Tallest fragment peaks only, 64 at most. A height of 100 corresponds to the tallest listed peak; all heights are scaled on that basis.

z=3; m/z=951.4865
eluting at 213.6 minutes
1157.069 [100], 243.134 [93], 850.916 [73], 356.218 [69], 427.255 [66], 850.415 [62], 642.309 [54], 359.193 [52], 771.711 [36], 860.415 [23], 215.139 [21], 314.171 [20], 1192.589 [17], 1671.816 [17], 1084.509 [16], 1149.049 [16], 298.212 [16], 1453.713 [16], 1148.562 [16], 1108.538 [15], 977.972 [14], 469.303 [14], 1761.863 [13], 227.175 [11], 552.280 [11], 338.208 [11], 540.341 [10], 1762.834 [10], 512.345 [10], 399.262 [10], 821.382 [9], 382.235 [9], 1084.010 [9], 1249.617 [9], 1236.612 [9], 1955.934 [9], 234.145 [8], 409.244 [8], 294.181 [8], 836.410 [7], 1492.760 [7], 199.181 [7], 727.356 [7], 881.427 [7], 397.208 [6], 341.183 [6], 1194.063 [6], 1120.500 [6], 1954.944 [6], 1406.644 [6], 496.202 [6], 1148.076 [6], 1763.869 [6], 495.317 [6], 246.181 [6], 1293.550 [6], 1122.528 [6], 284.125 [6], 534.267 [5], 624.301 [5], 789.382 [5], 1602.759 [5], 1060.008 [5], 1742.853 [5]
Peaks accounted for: 199.181 (internal IL-CO), 215.139 (a2+), 227.175 (internal IL), 243.134 (b2+), 284.125 (internal PGE), 298.212 (internal ILA), 338.208 (b3-H2O+), 341.183 (y3-H2O+), 356.218 (b3+), 359.193 (y3+), 427.255 (internal EILA), 469.303 (b4+), 496.202 (internal PGEPD), 512.345 (a5+), 540.341 (b5+), 552.280 (internal PPNGSV), 624.301 (y6-H2O+), 642.309 (y6+), 789.382 (y7+), 860.415 (y8+), 881.427 (y16++), 1060.008 (y20++), 1108.538 (y21++), 1122.528 (y10+), 1148.076 (y22-H2O++), 1148.562 (y22-NH3++), 1157.069 (y22++), 1192.589 (y23++), 1492.760 (y13+), 1761.863 (y16+)
Best hit: IEILAPPNGSVPGDRITFDAFPGEPDK (confidence 99%)
Mods: none
Chemical formula: C129H198N32O41
Calculated monoisotopic mass: 2851.4392 Da
Matched intensity: 60%
Bonds covered: 13 of 26
Species: Homo sapiens
Measured neutral mass: 2851.438 Da
Order not fixed by the main ion series: I1-E2, N8-V11, P12-D14, R15-T17, F18-D19, P22-E24, P25-K27

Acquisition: Taxon: Homo sapiens. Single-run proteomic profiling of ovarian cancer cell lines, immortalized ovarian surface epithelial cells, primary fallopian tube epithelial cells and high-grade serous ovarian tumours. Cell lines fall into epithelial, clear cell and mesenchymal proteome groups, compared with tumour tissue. Sample details: material: high-grade serous ovarian tumour tissue; clinical group: high-grade serous ovarian cancer. Digestion: trypsin. Fragmentation was done with HCD.